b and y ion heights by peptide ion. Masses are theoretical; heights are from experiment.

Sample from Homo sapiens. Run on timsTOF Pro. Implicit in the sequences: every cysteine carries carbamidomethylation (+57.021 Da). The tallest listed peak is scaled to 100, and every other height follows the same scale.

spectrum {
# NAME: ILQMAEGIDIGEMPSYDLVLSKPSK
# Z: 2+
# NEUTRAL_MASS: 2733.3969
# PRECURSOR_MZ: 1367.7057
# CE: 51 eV
1) 227.175 ... 23 [b(2)]
2) 331.198 ... 75 [y(3)]
3) 459.293 ... 61 [y(4)]
4) 486.274 ... 100 [b(4)]
5) 557.312 ... 52 [b(5)]
6) 659.409 ... 23 [y(6)]
7) 686.354 ... 48 [b(6)]
8) 743.376 ... 25 [b(7)]
9) 758.477 ... 77 [y(7)]
10) 856.460 ... 52 [b(8)]
11) 871.561 ... 23 [y(8)]
12) 971.487 ... 98 [b(9)]
13) 1084.571 ... 30 [b(10)]
14) 1141.592 ... 23 [b(11)]
15) 1270.635 ... 98 [b(12)]
}

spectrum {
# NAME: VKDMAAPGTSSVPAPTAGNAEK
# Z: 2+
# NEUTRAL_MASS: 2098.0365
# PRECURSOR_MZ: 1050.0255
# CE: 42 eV
1) 276.155 ... 80 [y(2)]
2) 461.235 ... 15 [y(4)]
3) 474.238 ... 63 [b(4)]
4) 518.257 ... 42 [y(5)]
5) 545.275 ... 48 [b(5)]
6) 589.294 ... 56 [y(6)]
7) 616.312 ... 100 [b(6)]
8) 713.365 ... 17 [b(7)]
9) 787.394 ... 62 [y(8)]
10) 955.484 ... 69 [y(10)]
11) 958.466 ... 38 [b(10)]
12) 1045.498 ... 61 [b(11)]
13) 1054.553 ... 17 [y(11)]
14) 1144.567 ... 34 [b(12)]
15) 1241.620 ... 41 [b(13)]
}

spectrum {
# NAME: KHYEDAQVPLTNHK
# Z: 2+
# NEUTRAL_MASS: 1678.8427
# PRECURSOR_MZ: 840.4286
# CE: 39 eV
1) 266.161 ... 20 [b(2)]
2) 284.172 ... 100 [y(2)]
3) 429.224 ... 11 [b(3)]
4) 558.267 ... 39 [b(4)]
5) 673.294 ... 19 [b(5)]
6) 709.399 ... 79 [y(6)]
7) 744.331 ... 58 [b(6)]
8) 808.468 ... 20 [y(7)]
9) 872.390 ... 57 [b(7)]
10) 971.458 ... 27 [b(8)]
11) 1007.563 ... 33 [y(9)]
12) 1122.590 ... 49 [y(10)]
13) 1251.633 ... 37 [y(11)]
14) 1414.696 ... 11 [y(12)]
}

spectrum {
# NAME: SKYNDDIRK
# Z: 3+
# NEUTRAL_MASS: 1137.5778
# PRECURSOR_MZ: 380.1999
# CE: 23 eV
1) 216.134 ... 15 [b(2)]
2) 266.166 ... 17 [y(4)^2+]
3) 303.214 ... 23 [y(2)]
4) 379.198 ... 11 [b(3)]
5) 416.298 ... 100 [y(3)]
6) 462.233 ... 21 [y(7)^2+]
7) 526.280 ... 27 [y(8)^2+]
8) 531.325 ... 23 [y(4)]
9) 608.267 ... 12 [b(5)]
10) 646.352 ... 27 [y(5)]
11) 723.294 ... 8 [b(6)]
12) 760.395 ... 24 [y(6)]
13) 923.458 ... 24 [y(7)]
}

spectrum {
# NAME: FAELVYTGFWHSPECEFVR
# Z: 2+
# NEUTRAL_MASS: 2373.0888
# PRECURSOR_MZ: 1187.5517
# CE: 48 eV
1) 348.155 ... 35 [b(3)]
2) 461.239 ... 100 [b(4)]
3) 550.298 ... 20 [y(4)]
4) 560.308 ... 36 [b(5)]
5) 710.329 ... 75 [y(5)]
6) 723.371 ... 61 [b(6)]
7) 824.419 ... 15 [b(7)]
8) 839.372 ... 31 [y(6)]
9) 936.424 ... 56 [y(7)]
10) 1023.456 ... 48 [y(8)]
11) 1028.509 ... 35 [b(9)]
12) 1160.515 ... 15 [y(9)]
13) 1346.595 ... 45 [y(10)]
14) 1351.647 ... 31 [b(11)]
15) 1438.679 ... 13 [b(12)]
}

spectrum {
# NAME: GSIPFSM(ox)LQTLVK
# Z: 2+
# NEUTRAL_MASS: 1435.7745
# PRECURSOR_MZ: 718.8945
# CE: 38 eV
1) 258.145 ... 55 [b(3)]
2) 460.313 ... 57 [y(4)]
3) 588.372 ... 60 [y(5)]
4) 589.298 ... 45 [b(6)]
5) 701.456 ... 100 [y(6)]
6) 736.333 ... 66 [b(7)]
7) 849.417 ... 40 [b(8)]
8) 977.476 ... 25 [b(9)]
}

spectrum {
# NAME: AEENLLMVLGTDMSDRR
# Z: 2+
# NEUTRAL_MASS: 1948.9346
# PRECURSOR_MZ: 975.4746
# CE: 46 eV
1) 331.220 ... 55 [y(2)]
2) 444.173 ... 47 [b(4)]
3) 557.257 ... 17 [b(5)]
4) 664.320 ... 100 [y(5)]
5) 801.381 ... 17 [b(7)]
6) 900.450 ... 45 [b(8)]
7) 1070.555 ... 47 [b(10)]
8) 1620.820 ... 64 [y(14)]
}

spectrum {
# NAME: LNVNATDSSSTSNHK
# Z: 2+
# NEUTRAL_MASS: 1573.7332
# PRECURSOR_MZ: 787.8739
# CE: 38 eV
1) 228.134 ... 100 [b(2)]
2) 284.172 ... 35 [y(2)]
3) 327.203 ... 8 [b(3)]
4) 398.215 ... 18 [y(3)]
5) 441.246 ... 9 [b(4)]
6) 512.283 ... 16 [b(5)]
7) 586.294 ... 19 [y(5)]
8) 613.330 ... 21 [b(6)]
9) 673.326 ... 49 [y(6)]
10) 728.357 ... 21 [b(7)]
11) 815.389 ... 8 [b(8)]
12) 847.390 ... 17 [y(8)]
13) 962.417 ... 28 [y(9)]
14) 1063.465 ... 18 [y(10)]
15) 1134.502 ... 45 [y(11)]
16) 1248.545 ... 35 [y(12)]
}

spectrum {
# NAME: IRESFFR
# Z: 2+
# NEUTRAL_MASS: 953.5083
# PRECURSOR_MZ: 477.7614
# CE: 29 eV
1) 270.192 ... 37 [b(2)]
2) 322.187 ... 79 [y(2)]
3) 399.235 ... 54 [b(3)]
4) 469.256 ... 84 [y(3)]
5) 486.267 ... 79 [b(4)]
6) 556.288 ... 61 [y(4)]
7) 633.336 ... 100 [b(5)]
8) 685.330 ... 34 [y(5)]
9) 780.404 ... 70 [b(6)]
}

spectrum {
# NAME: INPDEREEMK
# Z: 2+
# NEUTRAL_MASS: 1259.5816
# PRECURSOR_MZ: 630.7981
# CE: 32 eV
1) 228.134 ... 33 [b(2)]
2) 278.153 ... 47 [y(2)]
3) 407.196 ... 19 [y(3)]
4) 536.238 ... 15 [y(4)]
5) 569.257 ... 23 [b(5)]
6) 692.340 ... 19 [y(5)]
7) 725.358 ... 7 [b(6)]
8) 821.382 ... 61 [y(6)]
9) 936.409 ... 23 [y(7)]
10) 983.443 ... 16 [b(8)]
11) 1033.462 ... 100 [y(8)]
12) 1114.483 ... 14 [b(9)]
13) 1147.505 ... 6 [y(9)]
}